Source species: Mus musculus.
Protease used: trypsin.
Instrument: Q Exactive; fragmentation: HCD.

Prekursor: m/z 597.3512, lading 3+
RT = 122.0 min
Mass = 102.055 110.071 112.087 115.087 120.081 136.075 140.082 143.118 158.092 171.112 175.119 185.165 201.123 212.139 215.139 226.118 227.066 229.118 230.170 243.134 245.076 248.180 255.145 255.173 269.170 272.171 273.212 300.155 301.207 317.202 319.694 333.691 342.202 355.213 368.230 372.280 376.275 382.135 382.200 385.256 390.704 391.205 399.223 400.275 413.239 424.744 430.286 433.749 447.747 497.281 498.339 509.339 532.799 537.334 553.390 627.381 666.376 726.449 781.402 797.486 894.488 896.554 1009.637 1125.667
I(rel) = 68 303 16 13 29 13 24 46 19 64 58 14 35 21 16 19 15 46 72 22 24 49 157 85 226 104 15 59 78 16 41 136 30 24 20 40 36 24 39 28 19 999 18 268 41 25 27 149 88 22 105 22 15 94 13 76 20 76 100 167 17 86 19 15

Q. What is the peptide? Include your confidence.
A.
1) [TMT6plex]-AVHEDIVAVELLPR [0.99]

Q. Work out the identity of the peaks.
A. 391.205 is b5++, 110.071 is imm(H), 400.275 is b2, 269.170 is b3++, 797.486 is y7, 255.145 is y2-NH3, 333.691 is b4++, 498.339 is y4, 272.171 is y2, 781.402 is b5, 537.334 is b3, 447.747 is b6++, 896.554 is y8, 301.207 is b1, 627.381 is y5, 726.449 is y6, 230.170 is tag ion, 102.055 is imm(E), 171.112 is int VA, 300.155 is int AVE, 175.119 is y1, 229.118 is int DI, 143.118 is int VA-CO, 413.239 is int AVEL, 372.280 is a2, 382.200 is b5-H2O++, 201.123 is int DI-CO, 342.202 is int VEL, 385.256 is y3, 245.076 is int ED, 355.213 is y6-NH3++, 382.135 is int HED, 243.134 is int EL, 509.339 is a3, 497.281 is b7++, 368.230 is y3-NH3, 666.376 is b4, 158.092 is y1-NH3, 1009.637 is y9, 399.223 is int DIVA, 894.488 is b6, 215.139 is int EL-CO, 112.087 is imm(R-NH3), 273.212 is a1, 532.799 is b8++, 227.066 is int ED-H2O

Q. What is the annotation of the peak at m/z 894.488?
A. The identity of the m/z 894.488 peak is b6: the first 6 residues (AVHEDI), charge 1+.

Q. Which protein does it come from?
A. Exosome complex exonuclease RRP44 (Dis3, Q9CSH3), residues 286 to 299.

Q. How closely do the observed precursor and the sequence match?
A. Error +0.9 ppm vs. calculated m/z 597.3506.

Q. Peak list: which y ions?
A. y1, y2, y3, y4, y5, y6, y7, y8 and y9.